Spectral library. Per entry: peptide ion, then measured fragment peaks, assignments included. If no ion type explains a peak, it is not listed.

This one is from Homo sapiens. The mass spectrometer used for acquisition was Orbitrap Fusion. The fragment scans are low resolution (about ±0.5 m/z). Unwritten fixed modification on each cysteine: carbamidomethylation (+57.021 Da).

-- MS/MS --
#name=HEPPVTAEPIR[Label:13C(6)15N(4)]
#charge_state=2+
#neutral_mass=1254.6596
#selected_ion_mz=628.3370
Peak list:
pic 167.1 intensité 5 "y1-H2O"; pic 185.1 intensité 15 "y1"; pic 239.1 intensité 33 "a2"; pic 249.1 intensité 21 "b2-H2O"; pic 267.1 intensité 45 "b2"; pic 298.2 intensité 4 "y2";
pic 377.2 intensité 6 "y3-H2O"; pic 395.2 intensité 12 "y3"; pic 446.9 intensité 15 "y8^2+"; pic 495.5 intensité 61 "y9^2+"; pic 524.3 intensité 4 "y4"; pic 595.3 intensité 15 "y5";
pic 596.3 intensité 5 "y5 isotope"; pic 619.4 intensité 5 "p-H2O^2+"; pic 696.4 intensité 17 "y6"; pic 697.3 intensité 6 "y6 isotope"; pic 795.4 intensité 10 "y7"; pic 892.5 intensité 27 "y8";
pic 893.5 intensité 10 "y8 isotope"; pic 971.5 intensité 8 "y9-H2O"; pic 989.5 intensité 100 "y9"; pic 990.5 intensité 51 "y9 isotope"; pic 1118.5 intensité 6 "y10"; pic 1119.5 intensité 5 "y10 isotope"
Conf.: almost certain